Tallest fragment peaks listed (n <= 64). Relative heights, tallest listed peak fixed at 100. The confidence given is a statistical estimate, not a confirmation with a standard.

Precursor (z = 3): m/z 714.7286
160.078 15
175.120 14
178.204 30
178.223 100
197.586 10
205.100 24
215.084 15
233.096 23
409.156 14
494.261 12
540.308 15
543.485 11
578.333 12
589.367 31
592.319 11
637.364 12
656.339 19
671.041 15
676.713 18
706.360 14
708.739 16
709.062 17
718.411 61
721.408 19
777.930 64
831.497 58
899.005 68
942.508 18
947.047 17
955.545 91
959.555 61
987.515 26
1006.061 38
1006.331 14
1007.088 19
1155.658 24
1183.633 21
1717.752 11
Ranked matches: {"MTLK(gg)NREPVQLETLSIR": "99%"}
Modifications: a diglycine remnant of ubiquitin on K4
Formula: C91H160N28O29S
Monoisotopic mass: 2141.1627 Da
Explained intensity: 69%
Bonds covered: 10 of 16
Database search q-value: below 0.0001
Measured neutral mass: 2141.164 Da
Fragment annotation:
175.120  y1 +R
589.367  y5
718.411  y6 +E
831.497  y7 +L
959.555  y8 +Q
1155.658  y10 +PV
578.333  y10++
777.930  y13++ +NRE
899.005  y14++ +K(gg)
955.545  y15++ +L
637.364  y15+++
1006.061  y16++ +T
233.096  b2 +MT
987.515  b7
494.261  b7++
1183.633  b9 +PV
592.319  b9++
656.339  b10++ +Q
947.047  y15-NH3++
215.084  b2-H2O
205.100  a2
708.739  precursor-H2O+++
709.062  precursor-NH3+++

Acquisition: The sample was obtained from Homo sapiens. Sample conditions: strain: HEK293T; material: cells; genotype: mysterin RING finger mutant (H4014N) overexpression; extract: K-ε-GG ubiquitin remnant peptide enrichment. Protease for the digest: trypsin. Fragmentation by HCD; spectra measured on Orbitrap Fusion Lumos.